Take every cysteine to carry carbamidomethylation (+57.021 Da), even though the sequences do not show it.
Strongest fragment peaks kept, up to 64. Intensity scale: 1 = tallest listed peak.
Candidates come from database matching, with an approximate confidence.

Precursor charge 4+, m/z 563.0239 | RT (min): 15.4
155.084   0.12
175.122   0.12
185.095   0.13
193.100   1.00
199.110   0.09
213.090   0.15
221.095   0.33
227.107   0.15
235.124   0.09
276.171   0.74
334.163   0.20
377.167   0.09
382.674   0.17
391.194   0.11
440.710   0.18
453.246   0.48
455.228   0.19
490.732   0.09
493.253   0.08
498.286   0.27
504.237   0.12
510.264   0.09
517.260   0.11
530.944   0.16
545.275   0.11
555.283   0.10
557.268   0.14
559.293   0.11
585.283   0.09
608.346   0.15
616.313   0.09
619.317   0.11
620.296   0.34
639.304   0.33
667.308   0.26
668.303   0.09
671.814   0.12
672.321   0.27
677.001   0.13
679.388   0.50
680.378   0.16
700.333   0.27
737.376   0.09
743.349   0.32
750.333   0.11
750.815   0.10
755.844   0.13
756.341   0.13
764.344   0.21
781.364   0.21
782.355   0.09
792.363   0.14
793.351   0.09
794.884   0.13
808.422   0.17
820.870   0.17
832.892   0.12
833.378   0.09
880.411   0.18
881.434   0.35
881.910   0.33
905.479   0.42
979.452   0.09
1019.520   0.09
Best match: GYLGPPHQGPPMHHASGHDTR
Match probability: 99%
Alternative assignments: none close
Formula: C97H141N33O28S
Mass error: +14.2 ppm
Source protein: Cleavage stimulation factor subunit 2 tau variant (CSTF2T, Q9H0L4)
Location: 353-373
Precursor neutral mass: 2248.066 Da
Interpreted peaks: 193.100 = a2+, 276.171 = y2+, 620.296 = b18+++, 639.304 = y18+++, 221.095 = b2+, 743.349 = y7+, 700.333 = y13++, 672.321 = y6+, 764.344 = y14++, 440.710 = y8++, 880.411 = y8+, 756.341 = y14-NH3++ 13C, 677.001 = y19+++, 755.844 = y14-NH3++, 671.814 = y12++, 175.122 = y1+, 832.892 = b16++, 391.194 = b4+, 517.260 = internal PPHQG, 585.283 = y5+

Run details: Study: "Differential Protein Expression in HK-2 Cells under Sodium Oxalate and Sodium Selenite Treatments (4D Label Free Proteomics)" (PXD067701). The sample material stems from Homo sapiens. The enzyme used for digestion was trypsin. Acquisition: HCD on Q Exactive.